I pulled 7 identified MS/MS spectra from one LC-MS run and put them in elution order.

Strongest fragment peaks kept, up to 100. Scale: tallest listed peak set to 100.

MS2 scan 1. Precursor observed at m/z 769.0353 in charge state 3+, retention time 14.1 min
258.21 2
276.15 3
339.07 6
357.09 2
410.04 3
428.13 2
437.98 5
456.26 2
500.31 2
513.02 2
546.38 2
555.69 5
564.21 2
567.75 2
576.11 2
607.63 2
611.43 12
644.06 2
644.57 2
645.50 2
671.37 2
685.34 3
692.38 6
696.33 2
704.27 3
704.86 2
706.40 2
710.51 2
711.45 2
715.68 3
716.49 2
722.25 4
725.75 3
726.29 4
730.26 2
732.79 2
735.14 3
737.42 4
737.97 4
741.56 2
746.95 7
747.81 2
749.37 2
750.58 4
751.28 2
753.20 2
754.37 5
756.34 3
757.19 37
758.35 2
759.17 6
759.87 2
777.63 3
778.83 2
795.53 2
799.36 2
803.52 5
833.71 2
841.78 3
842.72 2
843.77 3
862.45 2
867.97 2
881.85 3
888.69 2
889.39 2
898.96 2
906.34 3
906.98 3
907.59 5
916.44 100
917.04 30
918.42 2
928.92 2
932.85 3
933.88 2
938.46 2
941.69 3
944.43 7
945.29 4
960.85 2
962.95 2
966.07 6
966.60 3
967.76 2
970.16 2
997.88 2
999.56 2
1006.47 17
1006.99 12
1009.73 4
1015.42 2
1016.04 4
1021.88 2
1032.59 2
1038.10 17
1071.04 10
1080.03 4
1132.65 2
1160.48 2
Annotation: 276.15 (y2) | 862.45 (y7) | 685.34 (y11++) | 803.52 (y13++) | 916.44 (y15++) | 611.43 (y15+++) | 966.07 (y16++) | 1038.10 (y18++) | 918.42 (b9-H2O) | 1006.47 (b18-H2O++) | 1071.04 (b19-H2O++)
Possible sequences:
1. ETGSVPEHVIEQHKEEAEEK | 99%
Elemental formula: C97H153N27O38

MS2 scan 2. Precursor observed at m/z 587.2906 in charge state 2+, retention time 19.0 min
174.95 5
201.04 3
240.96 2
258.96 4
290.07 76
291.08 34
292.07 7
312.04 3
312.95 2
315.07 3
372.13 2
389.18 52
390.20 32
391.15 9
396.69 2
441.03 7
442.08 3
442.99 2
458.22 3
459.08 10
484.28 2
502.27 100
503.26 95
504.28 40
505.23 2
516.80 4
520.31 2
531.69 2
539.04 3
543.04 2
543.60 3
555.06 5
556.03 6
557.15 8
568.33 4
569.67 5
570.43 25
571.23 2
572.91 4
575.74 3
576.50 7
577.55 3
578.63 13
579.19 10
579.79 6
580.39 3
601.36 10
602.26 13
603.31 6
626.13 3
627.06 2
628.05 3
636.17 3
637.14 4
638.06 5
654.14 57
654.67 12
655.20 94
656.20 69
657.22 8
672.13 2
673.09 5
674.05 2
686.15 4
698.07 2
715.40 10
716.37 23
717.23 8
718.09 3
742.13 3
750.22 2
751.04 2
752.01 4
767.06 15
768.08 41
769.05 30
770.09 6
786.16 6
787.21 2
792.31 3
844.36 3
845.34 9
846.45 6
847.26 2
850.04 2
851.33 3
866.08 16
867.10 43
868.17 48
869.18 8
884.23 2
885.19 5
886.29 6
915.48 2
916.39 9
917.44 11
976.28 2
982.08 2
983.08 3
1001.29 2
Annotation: 290.07 (y2) | 389.18 (y3) | 502.27 (y4) | 601.36 (y5) | 715.40 (y6) | 844.36 (y7) | 459.08 (b4) | 372.13 (y3-NH3) | 484.28 (y4-H2O) | 240.96 (b2-H2O) | 312.04 (b3-H2O) | 655.20 (b6-NH3)
Possible sequences:
1. EEAENVLVDR | 99%
Elemental formula: C48H80N14O20

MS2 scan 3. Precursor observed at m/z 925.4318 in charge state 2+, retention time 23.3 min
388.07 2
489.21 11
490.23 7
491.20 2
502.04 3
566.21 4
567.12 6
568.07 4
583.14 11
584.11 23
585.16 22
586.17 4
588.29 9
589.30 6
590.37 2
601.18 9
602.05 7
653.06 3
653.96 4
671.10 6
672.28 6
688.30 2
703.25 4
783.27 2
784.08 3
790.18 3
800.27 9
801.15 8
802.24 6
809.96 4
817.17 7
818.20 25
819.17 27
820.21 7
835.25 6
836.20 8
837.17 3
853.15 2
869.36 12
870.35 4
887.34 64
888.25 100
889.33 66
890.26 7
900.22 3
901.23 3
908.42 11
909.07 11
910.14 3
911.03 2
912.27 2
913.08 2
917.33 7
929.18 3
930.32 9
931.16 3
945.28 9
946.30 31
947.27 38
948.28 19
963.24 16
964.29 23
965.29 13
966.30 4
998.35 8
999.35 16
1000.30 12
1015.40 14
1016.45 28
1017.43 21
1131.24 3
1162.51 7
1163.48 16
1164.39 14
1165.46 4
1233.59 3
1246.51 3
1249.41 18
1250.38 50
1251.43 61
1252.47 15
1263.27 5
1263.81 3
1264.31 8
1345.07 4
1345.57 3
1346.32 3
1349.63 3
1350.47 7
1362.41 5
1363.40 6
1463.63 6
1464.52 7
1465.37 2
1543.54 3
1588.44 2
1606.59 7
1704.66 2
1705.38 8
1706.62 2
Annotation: 489.21 (y5) | 588.29 (y6) | 703.25 (y7) | 790.18 (y8) | 887.34 (y9) | 1015.40 (y10) | 1162.51 (y11) | 1249.41 (y12) | 388.07 (b4) | 502.04 (b5) | 601.18 (b6) | 688.30 (b7) | 835.25 (b8) | 963.24 (b9) | 869.36 (y9-H2O) | 998.35 (y10-NH3) | 583.14 (b6-H2O) | 584.11 (b6-NH3) | 671.10 (b7-NH3) | 817.17 (b8-H2O) | 818.20 (b8-NH3) | 945.28 (b9-H2O) | 946.30 (b9-NH3)
Possible sequences:
1. NTGDNVSFQPSDVGGEVK | 99%
Elemental formula: C77H120N22O31

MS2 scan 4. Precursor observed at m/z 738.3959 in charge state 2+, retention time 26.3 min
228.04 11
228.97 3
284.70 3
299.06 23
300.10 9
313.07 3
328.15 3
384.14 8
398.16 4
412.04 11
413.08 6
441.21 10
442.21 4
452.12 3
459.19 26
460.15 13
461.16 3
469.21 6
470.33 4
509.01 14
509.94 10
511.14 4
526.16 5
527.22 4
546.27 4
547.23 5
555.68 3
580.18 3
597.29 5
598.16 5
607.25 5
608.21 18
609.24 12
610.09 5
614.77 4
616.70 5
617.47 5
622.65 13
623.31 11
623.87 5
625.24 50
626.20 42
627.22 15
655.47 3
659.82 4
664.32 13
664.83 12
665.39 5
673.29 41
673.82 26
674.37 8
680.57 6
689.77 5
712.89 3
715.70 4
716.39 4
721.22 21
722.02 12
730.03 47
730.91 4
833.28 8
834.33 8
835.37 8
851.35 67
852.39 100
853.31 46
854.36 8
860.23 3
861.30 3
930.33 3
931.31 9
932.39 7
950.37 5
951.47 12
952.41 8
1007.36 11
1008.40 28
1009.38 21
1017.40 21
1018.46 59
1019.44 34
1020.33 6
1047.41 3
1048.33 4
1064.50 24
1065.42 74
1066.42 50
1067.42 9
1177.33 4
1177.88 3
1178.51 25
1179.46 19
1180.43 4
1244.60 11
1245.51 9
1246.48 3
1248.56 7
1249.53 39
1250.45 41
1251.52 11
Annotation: 459.19 (y4) | 546.27 (y5) | 851.35 (y8) | 950.37 (y9) | 1007.36 (y10) | 1064.50 (y11) | 1248.56 (y13) | 228.04 (b2) | 299.06 (b3) | 412.04 (b4) | 469.21 (b5) | 526.16 (b6) | 625.24 (b7) | 1017.40 (b11) | 673.29 (b14++) | 833.28 (y8-H2O) | 452.12 (b5-NH3) | 607.25 (b7-H2O) | 608.21 (b7-NH3) | 384.14 (a4) | 441.21 (a5) | 597.29 (a7)
Possible sequences:
1. VQALGGVPHASPETL | 99%
Elemental formula: C65H106N18O21

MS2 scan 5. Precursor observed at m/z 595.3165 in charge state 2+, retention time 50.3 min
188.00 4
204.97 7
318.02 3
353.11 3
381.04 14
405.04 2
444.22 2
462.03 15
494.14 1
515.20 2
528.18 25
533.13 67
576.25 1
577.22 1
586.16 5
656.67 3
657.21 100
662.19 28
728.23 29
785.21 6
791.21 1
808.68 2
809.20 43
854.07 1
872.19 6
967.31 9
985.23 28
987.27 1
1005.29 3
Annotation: 204.97 (y1) | 318.02 (y2) | 405.04 (y3) | 462.03 (y4) | 533.13 (y5) | 662.19 (y6) | 809.20 (y7) | 1005.29 (y9) | 381.04 (b4) | 528.18 (b5) | 657.21 (b6) | 728.23 (b7) | 785.21 (b8) | 872.19 (b9) | 985.23 (b10) | 188.00 (y1-NH3) | 515.20 (y5-H2O) | 791.21 (y7-H2O) | 967.31 (b10-H2O) | 353.11 (a4) | 586.16 (precursor-H2O++)
Possible sequences:
1. IAPVFEAGSLW | 99%
Elemental formula: C58H84N12O15

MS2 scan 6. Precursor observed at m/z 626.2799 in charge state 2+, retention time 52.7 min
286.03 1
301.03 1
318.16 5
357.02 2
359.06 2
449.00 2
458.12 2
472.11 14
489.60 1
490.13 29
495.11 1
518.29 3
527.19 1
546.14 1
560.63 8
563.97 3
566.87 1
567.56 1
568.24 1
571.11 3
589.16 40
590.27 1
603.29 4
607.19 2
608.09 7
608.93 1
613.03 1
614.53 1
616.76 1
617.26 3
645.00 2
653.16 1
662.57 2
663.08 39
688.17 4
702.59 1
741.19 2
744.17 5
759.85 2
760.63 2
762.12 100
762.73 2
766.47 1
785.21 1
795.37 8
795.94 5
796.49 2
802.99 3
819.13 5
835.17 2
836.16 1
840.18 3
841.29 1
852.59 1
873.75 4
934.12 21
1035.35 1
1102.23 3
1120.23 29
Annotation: 318.16 (y2) | 490.13 (y4) | 589.16 (y5) | 688.17 (y6) | 563.97 (b5) | 663.08 (b6) | 762.12 (b7) | 819.13 (b8) | 934.12 (b9) | 1120.23 (b10) | 472.11 (y4-H2O) | 571.11 (y5-H2O) | 645.00 (b6-H2O) | 744.17 (b7-H2O) | 1102.23 (b10-H2O) | 617.26 (precursor-H2O++) | 590.27 (y5 M+1)
Possible sequences:
1. EGDFDVVGDWL | 99%
Elemental formula: C57H78N12O20

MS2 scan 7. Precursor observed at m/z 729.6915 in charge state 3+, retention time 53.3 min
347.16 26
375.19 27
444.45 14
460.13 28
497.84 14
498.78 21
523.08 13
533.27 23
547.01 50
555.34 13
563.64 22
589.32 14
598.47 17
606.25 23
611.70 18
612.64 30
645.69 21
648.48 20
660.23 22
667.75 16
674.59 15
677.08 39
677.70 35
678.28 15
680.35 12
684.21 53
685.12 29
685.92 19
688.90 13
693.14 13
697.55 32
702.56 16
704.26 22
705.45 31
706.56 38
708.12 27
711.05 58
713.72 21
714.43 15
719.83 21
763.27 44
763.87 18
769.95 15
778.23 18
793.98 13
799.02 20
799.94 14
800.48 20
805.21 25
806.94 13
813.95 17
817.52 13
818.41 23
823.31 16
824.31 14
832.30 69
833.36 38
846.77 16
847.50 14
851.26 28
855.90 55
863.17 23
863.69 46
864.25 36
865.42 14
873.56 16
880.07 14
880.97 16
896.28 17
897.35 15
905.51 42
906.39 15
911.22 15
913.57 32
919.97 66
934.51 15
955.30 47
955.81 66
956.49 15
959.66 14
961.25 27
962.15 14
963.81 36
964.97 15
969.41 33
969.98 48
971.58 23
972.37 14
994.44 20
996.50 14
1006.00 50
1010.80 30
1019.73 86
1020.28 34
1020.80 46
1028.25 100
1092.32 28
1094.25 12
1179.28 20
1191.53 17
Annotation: 347.16 (y3) | 460.13 (y4) | 589.32 (y5) | 660.23 (y6) | 832.30 (y8) | 961.25 (y9) | 547.01 (y10++) | 1191.53 (y11) | 994.44 (b9) | 497.84 (b9++) | 612.64 (b11++) | 677.70 (b12++) | 763.27 (b14++) | 799.02 (b15++) | 863.69 (b16++) | 919.97 (b17++) | 955.81 (b18++) | 1020.28 (b19++) | 833.36 (y8 M+1) | 962.15 (y9 M+1)
Possible sequences:
1. VHIMLDGEVVMEGDAELAEK as its M+2 isotope | 99%
Elemental formula: C93H153N23O33S2

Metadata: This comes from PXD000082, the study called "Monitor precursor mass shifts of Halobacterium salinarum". Species listed for the study: Halobacterium salinarum and Homo sapiens. The study monitors systematic precursor mass shifts in high-resolution LC-MS/MS proteomics data, using tryptic digests of Halobacterium salinarum NRC-1 lysates, including a gas vesicle-depleted lysate, and human lung adenocarcinoma cell line lysates. This run is a gas vesicle-depleted lysate of H. salinarum NRC-1. Experimental condition: strain: NRC-1; material: gas vesicle-depleted cell lysate; medium: complex Halobacterium medium with trace metals (CM+). The digest was prepared with trypsin. Tandem mass spectra were obtained on LTQ Orbitrap by means of CID fragmentation. The fragment scans are low resolution (about ±0.5 m/z).